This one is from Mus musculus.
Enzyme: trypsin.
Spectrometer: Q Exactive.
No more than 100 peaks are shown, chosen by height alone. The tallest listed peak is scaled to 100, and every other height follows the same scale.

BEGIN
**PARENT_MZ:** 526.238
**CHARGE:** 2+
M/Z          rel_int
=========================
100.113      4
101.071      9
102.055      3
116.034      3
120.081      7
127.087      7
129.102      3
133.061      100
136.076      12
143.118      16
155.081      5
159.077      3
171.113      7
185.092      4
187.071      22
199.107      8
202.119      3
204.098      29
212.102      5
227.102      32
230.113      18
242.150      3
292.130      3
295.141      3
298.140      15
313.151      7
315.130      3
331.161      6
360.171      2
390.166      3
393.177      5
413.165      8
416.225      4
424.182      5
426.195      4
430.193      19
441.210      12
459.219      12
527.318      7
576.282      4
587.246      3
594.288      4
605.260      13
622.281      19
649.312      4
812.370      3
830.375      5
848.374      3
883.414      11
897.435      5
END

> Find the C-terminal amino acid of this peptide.
Asparagine (N).

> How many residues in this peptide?
9 residues in total.

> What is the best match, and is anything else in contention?
QTTQYPEAN
Probability correct: 0.99

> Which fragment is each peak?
{"133.061": "y1", "204.098": "y2", "430.193": "y4", "230.113": "b2", "331.161": "b3", "459.219": "b4", "622.281": "b5", "848.374": "b7", "116.034": "y1-17", "187.071": "y2-17", "315.130": "y3-18", "413.165": "y4-17", "212.102": "b2-18", "313.151": "b3-18", "441.210": "b4-18", "605.260": "b5-17", "830.375": "b7-18", "101.071": "a1", "202.119": "a2", "594.288": "a5", "199.107": "int(PE-28)", "227.102": "int(PE)", "292.130": "int(QY)", "298.140": "int(PEA)", "390.166": "int(YPE)", "393.177": "int(TQY)", "102.055": "Imm-E", "136.076": "Imm-Y"}

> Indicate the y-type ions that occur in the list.
y1, y2 and y4.

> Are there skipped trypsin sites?
No, none.

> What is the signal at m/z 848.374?
Ion: b7. m/z: 848.374. Corresponds to the first 7 residues (QTTQYPE), charge 1+.